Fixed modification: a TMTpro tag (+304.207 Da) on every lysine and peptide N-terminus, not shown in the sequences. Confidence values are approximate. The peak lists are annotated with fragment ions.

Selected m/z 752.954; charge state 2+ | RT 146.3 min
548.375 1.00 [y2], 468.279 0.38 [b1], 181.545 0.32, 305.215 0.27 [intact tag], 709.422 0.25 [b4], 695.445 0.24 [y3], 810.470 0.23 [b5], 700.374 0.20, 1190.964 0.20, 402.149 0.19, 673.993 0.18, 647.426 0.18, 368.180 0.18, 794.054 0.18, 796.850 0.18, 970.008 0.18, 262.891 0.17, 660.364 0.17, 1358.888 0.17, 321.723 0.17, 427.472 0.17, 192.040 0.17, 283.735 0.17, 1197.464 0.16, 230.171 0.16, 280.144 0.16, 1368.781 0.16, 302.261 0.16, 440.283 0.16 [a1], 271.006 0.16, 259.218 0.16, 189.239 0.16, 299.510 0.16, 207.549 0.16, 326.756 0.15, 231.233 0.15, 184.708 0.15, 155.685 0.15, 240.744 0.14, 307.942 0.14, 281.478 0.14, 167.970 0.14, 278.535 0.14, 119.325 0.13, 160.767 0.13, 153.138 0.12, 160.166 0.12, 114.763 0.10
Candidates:
1. YAGLTFPK [confident, 99%]
Modifications: only the fixed ones
Monoisotopic mass: 1503.8946 Da
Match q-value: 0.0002
From protein: Mitogen-activated protein kinase 10 (Mapk10, Q61831)
Observed mass: 1503.893 Da
Order not fixed by the main ion series: A2-L4, P7-K8

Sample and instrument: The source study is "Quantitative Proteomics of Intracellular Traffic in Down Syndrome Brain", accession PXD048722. Sample from Mus musculus. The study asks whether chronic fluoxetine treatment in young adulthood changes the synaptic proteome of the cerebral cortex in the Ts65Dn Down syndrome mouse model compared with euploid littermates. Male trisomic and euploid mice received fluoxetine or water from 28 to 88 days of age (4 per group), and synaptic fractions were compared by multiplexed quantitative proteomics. Sample conditions: strain: Ts65Dn x B6C3F1 offspring; material: cerebral cortex synaptic fraction; extract: Triton-insoluble synaptic fraction. Enzyme used for proteolysis: trypsin. Acquisition instrument: Orbitrap Fusion.